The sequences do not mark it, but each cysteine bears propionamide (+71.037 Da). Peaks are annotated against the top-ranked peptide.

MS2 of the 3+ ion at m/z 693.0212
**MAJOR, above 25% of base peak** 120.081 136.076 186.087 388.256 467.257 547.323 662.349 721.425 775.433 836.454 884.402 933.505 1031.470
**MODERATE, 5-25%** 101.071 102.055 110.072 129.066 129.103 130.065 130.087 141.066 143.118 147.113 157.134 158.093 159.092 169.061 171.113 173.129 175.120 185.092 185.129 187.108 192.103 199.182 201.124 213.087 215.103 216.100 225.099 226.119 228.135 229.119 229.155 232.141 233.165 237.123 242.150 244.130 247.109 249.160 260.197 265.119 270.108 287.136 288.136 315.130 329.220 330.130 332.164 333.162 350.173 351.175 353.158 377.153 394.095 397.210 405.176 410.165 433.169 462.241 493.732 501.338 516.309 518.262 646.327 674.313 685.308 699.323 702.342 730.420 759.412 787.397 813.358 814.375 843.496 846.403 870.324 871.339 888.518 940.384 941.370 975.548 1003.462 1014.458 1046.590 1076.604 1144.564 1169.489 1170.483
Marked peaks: 147.11 -> y1, 260.20 -> y2, 388.26 -> y4, 501.34 -> y5, 721.43 -> y7, 836.45 -> y8, 933.51 -> y9, 467.26 -> y9++, 1046.59 -> y10, 186.09 -> b2, 685.31 -> b6, 813.36 -> b7, 884.40 -> b8, 1031.47 -> b9, 1144.56 -> b10, 129.10 -> y1-H2O, 130.09 -> y1-NH3, 169.06 -> b2-NH3, 158.09 -> a2, 129.07 -> int. GA, 143.12 -> int. LG-CO, 157.13 -> int. AL-CO, 171.11 -> int. LG, 185.09 -> int. PD-CO, 185.13 -> int. AL, 213.09 -> int. PD, 216.10 -> int. QS, 225.10 -> int. SH, 242.15 -> int. LGA, 270.11 -> int. PDG, 353.16 -> int. QSH, 433.17 -> int. PDGY, 101.07 -> imm Q, 110.07 -> imm H, 120.08 -> imm F, 136.08 -> imm Y
Peptide: GQFQSHQAFLPDGYLGALK
Estimated confidence: 0.99
Elemental formula: C96H141N25O27 | Calculated mass: 2076.0429 Da | Cleavages seen: 12 of 18 | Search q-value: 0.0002

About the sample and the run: Peptides were produced with trypsin as the protease. Tandem mass spectra were obtained on Q Exactive.